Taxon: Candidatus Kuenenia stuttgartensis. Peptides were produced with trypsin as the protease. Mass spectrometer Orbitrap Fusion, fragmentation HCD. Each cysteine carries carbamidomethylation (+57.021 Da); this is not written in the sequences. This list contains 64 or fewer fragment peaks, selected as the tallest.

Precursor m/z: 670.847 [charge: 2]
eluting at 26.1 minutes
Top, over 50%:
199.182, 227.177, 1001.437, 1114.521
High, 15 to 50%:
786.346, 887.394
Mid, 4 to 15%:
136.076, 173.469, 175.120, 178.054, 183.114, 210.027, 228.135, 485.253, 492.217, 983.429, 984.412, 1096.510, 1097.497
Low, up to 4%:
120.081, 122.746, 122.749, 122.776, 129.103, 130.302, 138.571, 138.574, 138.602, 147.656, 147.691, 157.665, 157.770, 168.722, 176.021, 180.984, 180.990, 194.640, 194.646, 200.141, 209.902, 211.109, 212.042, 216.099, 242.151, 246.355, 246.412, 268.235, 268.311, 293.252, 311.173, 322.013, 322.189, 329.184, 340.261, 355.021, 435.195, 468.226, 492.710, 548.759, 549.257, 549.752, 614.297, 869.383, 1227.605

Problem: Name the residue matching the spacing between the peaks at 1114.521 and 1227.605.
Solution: For a gap of 113.084, the match is leucine or isoleucine (L/I), with residue mass 113.084.

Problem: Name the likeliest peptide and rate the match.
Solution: LILNTDGEYFR
Confidence: secure, 99%

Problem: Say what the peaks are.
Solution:
199.182: a2
1114.521: y9
1001.437: y8
227.177: b2
887.394: y7
786.346: y6
1097.497: y9-NH3
485.253: y3
228.135: int LN
984.412: y8-NH3
175.120: y1
983.429: y8-H2O
492.217: y8-H2O++
1096.510: y9-H2O
136.076: imm. Y
340.261: b3
120.081: imm. F
216.099: int NT
549.257: y9-H2O++ 13C
322.189: y2
548.759: y9-H2O++
200.141: int LN-CO
1227.605: y10
869.383: y7-H2O
329.184: int LNT
614.297: y4
492.710: y8-NH3++
468.226: y3-NH3
435.195: y7-H2O++
311.173: int LNT-H2O

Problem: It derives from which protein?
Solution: Protein HflC (KSMBR1_2413, Q1PW92, Kuenenia stuttgartiensis), residues 295 to 305; the same sequence is also encoded elsewhere (other genes: 1).

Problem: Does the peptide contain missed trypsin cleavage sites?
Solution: None were missed.

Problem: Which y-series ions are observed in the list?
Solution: y1, y2, y3, y4, y6, y7, y8, y9 and y10.

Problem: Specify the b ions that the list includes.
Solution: b2 and b3.